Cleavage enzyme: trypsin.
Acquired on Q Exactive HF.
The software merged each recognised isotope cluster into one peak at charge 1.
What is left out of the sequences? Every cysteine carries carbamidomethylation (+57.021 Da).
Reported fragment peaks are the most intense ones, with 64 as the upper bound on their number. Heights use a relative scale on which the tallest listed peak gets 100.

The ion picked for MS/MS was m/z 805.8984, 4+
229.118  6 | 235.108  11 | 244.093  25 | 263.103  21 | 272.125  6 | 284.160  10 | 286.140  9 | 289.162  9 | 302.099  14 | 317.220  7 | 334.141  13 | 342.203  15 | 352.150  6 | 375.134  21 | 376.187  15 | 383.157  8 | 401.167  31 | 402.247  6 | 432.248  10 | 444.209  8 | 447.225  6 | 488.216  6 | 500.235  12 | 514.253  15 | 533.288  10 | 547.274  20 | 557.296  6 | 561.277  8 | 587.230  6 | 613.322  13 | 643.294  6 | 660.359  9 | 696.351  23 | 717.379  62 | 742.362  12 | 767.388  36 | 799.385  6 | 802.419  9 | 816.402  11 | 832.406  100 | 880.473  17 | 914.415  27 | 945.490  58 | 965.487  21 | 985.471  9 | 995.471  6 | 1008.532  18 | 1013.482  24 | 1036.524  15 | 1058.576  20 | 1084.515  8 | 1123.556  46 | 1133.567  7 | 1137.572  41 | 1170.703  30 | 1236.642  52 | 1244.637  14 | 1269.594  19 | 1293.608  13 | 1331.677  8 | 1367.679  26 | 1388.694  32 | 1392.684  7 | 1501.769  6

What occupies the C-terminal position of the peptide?
It is lysine (K).

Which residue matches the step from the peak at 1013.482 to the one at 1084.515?
With a residue mass of 71.037, alanine (A) matches the gap of 71.033.

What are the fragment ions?
317.220 [y3 +AVK], 432.248 [y4 +D], 547.274 [y5 +D], 660.359 [y6 +I], 717.379 [y7 +G], 832.406 [y8 +D], 945.490 [y9 +L], 1058.576 [y10 +L], 1244.637 [y12 +GE], 1331.677 [y13 +S], 1388.694 [y14 +G], 1501.769 [y15 +I], 272.125 [b3 +VDG], 401.167 [b4 +E], 500.235 [b5 +V], 613.322 [b6 +L], 742.362 [b7 +E], 914.415 [b9 +DG], 1013.482 [b10 +V], 1084.515 [b11 +A], 1269.594 [b13 +QG], 383.157 [b4-H2O], 995.471 [b10-H2O], 229.118 [internal EV], 286.140 [internal GEV], 302.099 [internal DGE], 334.141 [internal SYT-H2O], 342.203 [internal EVL], 352.150 [internal SYT]

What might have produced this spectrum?
VDGEVLEDGVAQGVSYTIGSGELLDGIDDAVK, very strong, 99%

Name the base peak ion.
The identity of the m/z 832.406 peak is y8: the last 8 residues (DGIDDAVK), charge 1+.